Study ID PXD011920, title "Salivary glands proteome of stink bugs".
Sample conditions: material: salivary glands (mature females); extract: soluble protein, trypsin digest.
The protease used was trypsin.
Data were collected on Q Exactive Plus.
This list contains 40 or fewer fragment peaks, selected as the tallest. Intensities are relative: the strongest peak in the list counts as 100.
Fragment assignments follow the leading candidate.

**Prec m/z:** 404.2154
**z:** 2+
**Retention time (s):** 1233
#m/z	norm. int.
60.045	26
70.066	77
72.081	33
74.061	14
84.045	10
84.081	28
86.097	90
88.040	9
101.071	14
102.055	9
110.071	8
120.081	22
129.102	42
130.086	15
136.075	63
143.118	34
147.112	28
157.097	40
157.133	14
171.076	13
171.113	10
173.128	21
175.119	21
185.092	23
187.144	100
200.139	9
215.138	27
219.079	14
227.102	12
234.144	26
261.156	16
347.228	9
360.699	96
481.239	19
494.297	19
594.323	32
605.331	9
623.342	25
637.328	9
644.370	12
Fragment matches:
* 147.112 = y1 +K
* 234.144 = y2 +S
* 347.228 = y3 +L
* 494.297 = y4 +F
* 623.342 = y5 +E
* 360.699 = y6++ +P
* 185.092 = b2 +SP
* 129.102 = y1-H2O
* 130.086 = y1-NH3
* 605.331 = y5-H2O
* 60.045 = a1
* 157.097 = a2
* 227.102 = internal PE
* 70.066 = Imm-P
* 84.045 = Imm-E-H2O
* 84.081 = Imm-K-NH3
* 86.097 = Imm-L/I
* 102.055 = Imm-E
* 120.081 = Imm-F
Top hit: SPEFLSK (99%)
Formula: C37H58N8O12
Calculated mass: 806.4174 Da
Explained intensity: 55%
Cleavage: one end was not made by the enzyme
Residues whose order the peaks leave open: none